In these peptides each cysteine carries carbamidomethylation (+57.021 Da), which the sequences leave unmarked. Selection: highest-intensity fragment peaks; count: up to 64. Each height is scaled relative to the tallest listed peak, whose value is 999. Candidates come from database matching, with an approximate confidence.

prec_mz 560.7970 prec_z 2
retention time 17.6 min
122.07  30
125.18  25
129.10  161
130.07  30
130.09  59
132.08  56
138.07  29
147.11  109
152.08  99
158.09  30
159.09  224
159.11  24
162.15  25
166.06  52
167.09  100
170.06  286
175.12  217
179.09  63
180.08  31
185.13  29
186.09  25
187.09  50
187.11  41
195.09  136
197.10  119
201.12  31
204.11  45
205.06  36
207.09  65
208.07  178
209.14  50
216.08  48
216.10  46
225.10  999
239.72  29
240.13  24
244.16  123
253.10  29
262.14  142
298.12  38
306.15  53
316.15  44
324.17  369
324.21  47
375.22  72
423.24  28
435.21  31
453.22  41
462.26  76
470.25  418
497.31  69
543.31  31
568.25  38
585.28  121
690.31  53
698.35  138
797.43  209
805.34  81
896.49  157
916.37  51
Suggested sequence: SHVVIN(+0.98)GHTR
Estimated confidence: 99%
PTMs: deamidation on N6
Chemical formula: C47H77N17O15
Calculated monoisotopic mass: 1119.5785 Da
Error: +0.8 ppm
Backbone bonds with an ion: 6 of 9
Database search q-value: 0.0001
Precursor neutral mass: 1119.579 Da
Peak identities:
mz,ion
225.10,b2
470.25,y4
324.17,b3
175.12,y1
797.43,y7
896.49,y8
698.35,y6
195.09,int. GH
585.28,y5
197.10,a2
167.09,int. GH-CO
207.09,b2-H2O
306.15,b3-H2O
453.22,y4-NH3
568.25,y5-NH3
158.09,y1-NH3
423.24,b4

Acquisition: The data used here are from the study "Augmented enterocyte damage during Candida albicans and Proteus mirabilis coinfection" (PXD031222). Species listed for the study: Candida albicans and Proteus mirabilis HI4320. Experimental condition: strain: HI4320; medium: KBM cell culture medium; treatment: none (unconditioned medium); time: 5 h. Peptides were produced with trypsin as the protease. Acquisition instrument: Q Exactive HF.